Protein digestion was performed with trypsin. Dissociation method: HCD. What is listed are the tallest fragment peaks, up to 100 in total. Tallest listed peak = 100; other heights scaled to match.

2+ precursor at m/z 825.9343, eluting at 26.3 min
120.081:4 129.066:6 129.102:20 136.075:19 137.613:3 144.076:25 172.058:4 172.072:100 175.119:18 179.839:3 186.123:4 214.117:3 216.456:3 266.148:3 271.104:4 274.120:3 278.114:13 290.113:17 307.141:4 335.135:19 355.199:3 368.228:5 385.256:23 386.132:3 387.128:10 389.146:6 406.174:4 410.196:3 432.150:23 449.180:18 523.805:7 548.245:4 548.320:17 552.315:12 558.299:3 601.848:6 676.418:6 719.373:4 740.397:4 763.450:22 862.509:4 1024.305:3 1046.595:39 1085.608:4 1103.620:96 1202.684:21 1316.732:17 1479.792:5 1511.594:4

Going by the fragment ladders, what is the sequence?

The uncharged mass of the precursor at m/z 825.9343 (2+) is 1649.854 Da.

y series read C-terminus first; origin at water plus a proton (19.018):
y1 175.119: +156.101 = R
y3 385.256: +210.137 = maybe L/I + P; order not shown
y4 548.320: +163.064 = Y
y5 676.418: +128.098 = K
y6 763.450: +87.032 = S
y7 862.509: +99.059 = V
y9 1046.595: +184.086 = maybe P + S; order not shown
y10 1103.620: +57.025 = G
y11 1202.684: +99.064 = V
y12 1316.732: +114.048 = N
y13 1479.792: +163.060 = Y
Last y ion to whole peptide (MH+): 171.07 = maybe G + N; order not shown

b ladder (N-terminus first), start = proton (1.007):
b(n) 172.072: +171.065 = maybe G + N; order not shown
b(n) 335.135: +163.063 = Y
b(n) 449.180: +114.045 = N
b(n) 548.245: +99.065 = V

Putting the steps together: <171.065>YNVG<184.086>VSKY<210.137>R. This is not a full sequence.

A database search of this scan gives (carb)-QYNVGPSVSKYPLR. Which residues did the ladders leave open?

Gap 171.065 -> (carb)-Q (171.064)
Gap 184.086 -> PS (184.085)
Gap 210.137 -> PL (210.137)
Calculated mass 1649.853 Da; observed 1649.854 Da.

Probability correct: 0.99
Fragment assignments:
- imm Y, 136.08
- a1, 144.08
- b1, 172.07
- y1, 175.12
- int NV-CO, 186.12
- int NV, 214.12
- int YN, 278.11
- a2, 307.14
- b2, 335.14
- y3-NH3, 368.23
- y3, 385.26
- b3-NH3, 432.15
- b3, 449.18
- y9++, 523.81
- b4, 548.25
- y4, 548.32
- y10++, 552.32
- y11++, 601.85
- y5, 676.42
- y13++, 740.40
- y6, 763.45
- y7, 862.51
- y9, 1046.60
- y10-H2O, 1085.61
- y10, 1103.62
- y11, 1202.68
- y12, 1316.73
- y13, 1479.79